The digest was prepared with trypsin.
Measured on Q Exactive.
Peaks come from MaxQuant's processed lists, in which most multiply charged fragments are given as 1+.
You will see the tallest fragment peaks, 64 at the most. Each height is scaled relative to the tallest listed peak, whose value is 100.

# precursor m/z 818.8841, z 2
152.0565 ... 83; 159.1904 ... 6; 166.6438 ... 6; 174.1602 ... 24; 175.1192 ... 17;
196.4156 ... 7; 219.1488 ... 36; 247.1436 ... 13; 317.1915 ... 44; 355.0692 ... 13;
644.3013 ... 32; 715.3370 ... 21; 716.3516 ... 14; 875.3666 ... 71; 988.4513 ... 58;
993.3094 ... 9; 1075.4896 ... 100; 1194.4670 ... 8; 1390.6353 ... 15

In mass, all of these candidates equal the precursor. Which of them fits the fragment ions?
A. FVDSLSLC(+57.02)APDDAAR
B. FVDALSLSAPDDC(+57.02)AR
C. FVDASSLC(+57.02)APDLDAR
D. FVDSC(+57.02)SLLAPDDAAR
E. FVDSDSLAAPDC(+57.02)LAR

Answer: A
Counting the matched b and y ions gives 9 for A, 3 for B, 3 for C, 6 for D and 3 for E.

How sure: 0.99
Fragment annotation: y1 (175.1192), y3 (317.1915), y6 (644.3013), y7 (715.3370), y8 (875.3666), y9 (988.4513), y10 (1075.4896), y13 (1390.6353), b2 (247.1436), a2 (219.1488)